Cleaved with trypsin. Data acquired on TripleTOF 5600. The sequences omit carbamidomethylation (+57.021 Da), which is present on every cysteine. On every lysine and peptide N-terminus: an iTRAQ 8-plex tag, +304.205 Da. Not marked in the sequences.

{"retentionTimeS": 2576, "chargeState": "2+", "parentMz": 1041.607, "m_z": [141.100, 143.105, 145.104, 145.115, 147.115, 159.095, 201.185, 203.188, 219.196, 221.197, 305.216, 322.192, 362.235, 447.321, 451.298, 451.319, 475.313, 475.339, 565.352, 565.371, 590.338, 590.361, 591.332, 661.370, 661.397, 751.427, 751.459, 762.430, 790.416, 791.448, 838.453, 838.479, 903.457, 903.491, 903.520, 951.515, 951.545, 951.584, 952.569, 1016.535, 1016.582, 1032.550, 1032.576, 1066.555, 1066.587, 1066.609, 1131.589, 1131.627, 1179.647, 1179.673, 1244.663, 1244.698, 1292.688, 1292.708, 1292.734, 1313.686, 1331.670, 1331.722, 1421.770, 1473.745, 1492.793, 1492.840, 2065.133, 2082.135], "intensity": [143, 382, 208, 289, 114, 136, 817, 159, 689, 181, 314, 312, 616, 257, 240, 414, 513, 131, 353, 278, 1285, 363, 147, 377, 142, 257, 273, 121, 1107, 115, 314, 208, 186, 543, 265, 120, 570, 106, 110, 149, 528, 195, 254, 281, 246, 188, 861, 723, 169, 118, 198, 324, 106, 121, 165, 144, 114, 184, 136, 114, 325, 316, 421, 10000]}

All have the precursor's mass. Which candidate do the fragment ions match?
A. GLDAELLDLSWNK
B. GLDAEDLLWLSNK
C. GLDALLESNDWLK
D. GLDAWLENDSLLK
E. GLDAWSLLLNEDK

A, that is, GLDAELLDLSWNK. How many b and y ions match? 20 for A, 12 for B, 9 for C, 7 for D and 7 for E.

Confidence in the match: confident
What each peak is:
ion	m/z
b1	362.235
a2	447.321
y1	451.319
b2	475.313
y2	565.352
b3	590.338
b4	661.370
y3	751.427
b5	790.416
y4	838.479
b6	903.520
y5	951.545
b7	1016.582
parent-H2O^2	1032.576
y6	1066.587
b8	1131.627
y7	1179.673
b9	1244.698
y8	1292.734
b10	1331.722
y9	1421.770
y10	1492.840
parent	2082.135